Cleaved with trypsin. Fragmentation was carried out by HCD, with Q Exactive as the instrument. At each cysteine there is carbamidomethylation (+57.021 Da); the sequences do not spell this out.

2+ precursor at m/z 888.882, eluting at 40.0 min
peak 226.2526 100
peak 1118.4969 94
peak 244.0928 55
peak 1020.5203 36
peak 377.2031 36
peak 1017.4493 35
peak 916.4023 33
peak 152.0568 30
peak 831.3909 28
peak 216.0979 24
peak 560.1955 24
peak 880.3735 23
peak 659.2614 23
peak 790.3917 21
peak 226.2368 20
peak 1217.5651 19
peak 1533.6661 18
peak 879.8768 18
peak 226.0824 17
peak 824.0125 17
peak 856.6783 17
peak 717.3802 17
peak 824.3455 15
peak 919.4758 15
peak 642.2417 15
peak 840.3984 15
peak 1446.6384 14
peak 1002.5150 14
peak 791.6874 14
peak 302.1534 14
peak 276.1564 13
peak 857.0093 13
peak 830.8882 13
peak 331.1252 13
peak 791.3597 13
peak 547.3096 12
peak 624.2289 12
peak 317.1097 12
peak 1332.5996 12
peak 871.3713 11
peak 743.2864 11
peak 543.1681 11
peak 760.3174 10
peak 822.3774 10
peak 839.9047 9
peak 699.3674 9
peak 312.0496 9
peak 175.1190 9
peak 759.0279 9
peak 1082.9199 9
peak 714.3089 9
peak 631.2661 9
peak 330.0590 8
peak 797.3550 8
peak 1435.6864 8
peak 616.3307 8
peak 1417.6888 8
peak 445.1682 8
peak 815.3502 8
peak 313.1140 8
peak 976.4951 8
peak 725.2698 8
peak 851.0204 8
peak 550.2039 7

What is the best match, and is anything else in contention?
NESNDVTTTTS(ph)GITEK
Probability correct: 98%

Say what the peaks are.
216.0979: a(2), 226.0824: b(2)-18, 244.0928: b(2), 276.1564: y(2), 313.1140: b(3)-18, 317.1097: int SND, 331.1252: b(3), 377.2031: y(3), 445.1682: b(4), 543.1681: b(5)-17, 547.3096: y(5), 560.1955: b(5), 616.3307: y(6)-98, 631.2661: a(6), 642.2417: b(6)-17, 659.2614: b(6), 714.3089: y(6), 717.3802: y(7)-98, 743.2864: b(7)-17, 760.3174: b(7), 815.3502: y(7), 879.8768: parent-18^2+, 880.3735: parent-17^2+, 916.4023: y(8), 919.4758: y(9)-98, 1017.4493: y(9), 1020.5203: y(10)-98, 1118.4969: y(10), 1217.5651: y(11), 1332.5996: y(12), 1435.6864: y(14)-98, 1446.6384: y(13), 1533.6661: y(14)